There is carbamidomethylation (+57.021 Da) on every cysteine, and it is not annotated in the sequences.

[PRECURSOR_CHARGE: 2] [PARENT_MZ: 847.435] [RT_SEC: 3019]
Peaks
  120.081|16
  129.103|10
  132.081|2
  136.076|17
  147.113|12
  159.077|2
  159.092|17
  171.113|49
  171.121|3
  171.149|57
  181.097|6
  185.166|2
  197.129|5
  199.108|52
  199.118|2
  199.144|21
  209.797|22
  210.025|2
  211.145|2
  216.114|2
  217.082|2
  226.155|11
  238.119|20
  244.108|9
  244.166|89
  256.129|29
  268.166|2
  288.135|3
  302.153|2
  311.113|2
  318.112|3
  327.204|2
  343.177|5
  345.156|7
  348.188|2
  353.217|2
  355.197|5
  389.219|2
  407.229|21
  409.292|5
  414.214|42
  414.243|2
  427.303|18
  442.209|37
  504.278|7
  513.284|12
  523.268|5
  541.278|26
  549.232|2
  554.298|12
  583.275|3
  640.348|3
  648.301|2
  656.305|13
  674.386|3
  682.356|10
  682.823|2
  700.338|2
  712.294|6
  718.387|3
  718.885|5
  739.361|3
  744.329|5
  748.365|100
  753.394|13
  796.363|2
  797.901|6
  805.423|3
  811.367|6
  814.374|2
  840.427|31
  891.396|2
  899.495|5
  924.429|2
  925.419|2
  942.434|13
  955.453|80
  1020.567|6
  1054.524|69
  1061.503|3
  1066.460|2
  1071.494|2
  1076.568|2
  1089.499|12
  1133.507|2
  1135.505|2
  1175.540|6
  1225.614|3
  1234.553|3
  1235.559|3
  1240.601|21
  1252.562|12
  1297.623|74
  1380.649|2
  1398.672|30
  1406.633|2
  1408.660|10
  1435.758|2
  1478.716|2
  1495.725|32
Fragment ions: [(147.113, "y1+ +K"), (244.166, "y2+ +P"), (407.229, "y3+ +Y"), (554.298, "y4+ +F"), (682.356, "y5+ +Q"), (753.394, "y6+ +A"), (840.427, "y7+ +S"), (955.453, "y8+ +N(deam)"), (1054.524, "y9+ +V"), (1240.601, "y10+ +W"), (1297.623, "y11+ +G"), (1398.672, "y12+ +T"), (1495.725, "y13+ +P"), (748.365, "y13++"), (797.901, "y14++ +V"), (199.144, "b2+ +VV"), (640.348, "b6+"), (129.103, "y1-H2O+"), (226.155, "y2-H2O+"), (389.219, "y3-H2O+"), (1380.649, "y12-H2O+"), (739.361, "y13-H2O++"), (171.149, "a2+"), (159.077, "int. TG"), (171.113, "int. PT-CO"), (181.097, "int. PT-H2O"), (197.129, "int. VP"), (199.108, "int. PT"), (216.114, "int. GW-CO"), (238.119, "int. PTG-H2O"), (244.108, "int. GW"), (256.129, "int. PTG"), (343.177, "int. GWV"), (345.156, "int. TGW"), (355.197, "int. VPTG"), (442.209, "int. PTGW"), (541.278, "int. PTGWV"), (656.305, "int. PTGWVN(deam)"), (120.081, "imm(F)"), (136.076, "imm(Y)"), (159.092, "imm(W)")]
Top hit: VVPTGWVN(deam)SAQFYPK (0.99)
PTMs: deamidation on N8; Formula: C81H116N18O22; Monoisotopic mass: 1692.8512 Da; Matched intensity: 78%; Organism: Synechocystis sp.; Precursor neutral mass: 1692.855 Da; Residues the ladder does not order: none

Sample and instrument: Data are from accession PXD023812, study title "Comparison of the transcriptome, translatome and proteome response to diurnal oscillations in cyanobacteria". Source species: Synechocystis sp. PCC 6803 substr. GT-I. Sample conditions: strain: PCC 6803 substrain GT-I; material: cells; medium: BG-11; setting: turbidostat photobioreactor, artificial day-night light regime, 7% CO2. The proteins had been digested by trypsin. Spectra were recorded on Q Exactive HF using HCD fragmentation.